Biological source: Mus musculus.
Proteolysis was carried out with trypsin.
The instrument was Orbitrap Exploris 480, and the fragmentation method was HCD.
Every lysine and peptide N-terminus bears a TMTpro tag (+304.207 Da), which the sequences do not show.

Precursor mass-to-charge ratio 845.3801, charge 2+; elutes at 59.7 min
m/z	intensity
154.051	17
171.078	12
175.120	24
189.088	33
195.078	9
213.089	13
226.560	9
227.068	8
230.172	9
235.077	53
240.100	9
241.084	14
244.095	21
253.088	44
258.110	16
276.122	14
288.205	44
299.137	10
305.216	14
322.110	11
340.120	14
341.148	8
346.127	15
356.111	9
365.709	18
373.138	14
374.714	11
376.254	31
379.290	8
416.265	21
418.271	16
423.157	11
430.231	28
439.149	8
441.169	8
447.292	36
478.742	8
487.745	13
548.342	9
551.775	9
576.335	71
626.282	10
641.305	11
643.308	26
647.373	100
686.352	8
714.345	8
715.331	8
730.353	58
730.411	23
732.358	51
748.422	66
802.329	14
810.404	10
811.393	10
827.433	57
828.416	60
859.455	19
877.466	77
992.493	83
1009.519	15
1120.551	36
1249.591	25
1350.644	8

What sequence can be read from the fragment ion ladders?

Precursor record: m/z 845.3801 | charge 2+ | neutral mass 1688.746 Da.

Here is the y series, read from the C-terminus and starting from water plus a proton (19.018):
y2 253.088: +234.070 = a gap (could be M(+15.99) + S, in either order)
y3 340.120: +87.032 = S
y4 441.169: +101.049 = T
Mass difference, last y ion to MH+: 1248.58 = a stretch of undetermined residues

The b ladder begins at 1.007 (a proton) and is read from the N-terminus:
b1 376.254: +375.247 = A with the terminal +304.21
b2 447.292: +71.038 = A
b3 576.335: +129.043 = E
b4 647.373: +71.038 = A
b5 748.422: +101.049 = T
b6 877.466: +129.044 = E
b7 992.493: +115.027 = D
b8 1120.551: +128.058 = Q
b9 1249.591: +129.040 = E
b10 1350.644: +101.053 = T
From: last b ion; to: whole peptide (MH+ - H2O); difference: 321.10 = a stretch of undetermined residues

Reading, N- to C-terminus: AAEATEDQETS[234.070 Da] (unresolved stretches are given as masses).

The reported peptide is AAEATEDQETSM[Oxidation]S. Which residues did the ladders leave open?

234.070 Da is M[Oxidation]S, whose residues add up to 234.067.
Whole peptide: calculated 1688.737 Da, measured 1688.746.

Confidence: almost certain
Peak identities: 189.088 -> y2-CH4SO+, 235.077 -> y2-H2O+, 240.100 -> internal QE-H2O, 244.095 -> internal DQ, 253.088 -> y2+, 258.110 -> internal QE, 276.122 -> y3-CH4SO+, 305.216 -> tag ion, 322.110 -> y3-H2O+, 340.120 -> y3+, 346.127 -> internal TED, 373.138 -> internal EDQ, 376.254 -> b1+, 423.157 -> y4-H2O+, 441.169 -> y4+, 447.292 -> b2+, 548.342 -> a3+, 576.335 -> b3+, 647.373 -> b4+, 730.411 -> b5-H2O+, 748.422 -> b5+, 859.455 -> b6-H2O+, 877.466 -> b6+, 992.493 -> b7+, 1120.551 -> b8+, 1249.591 -> b9+, 1350.644 -> b10+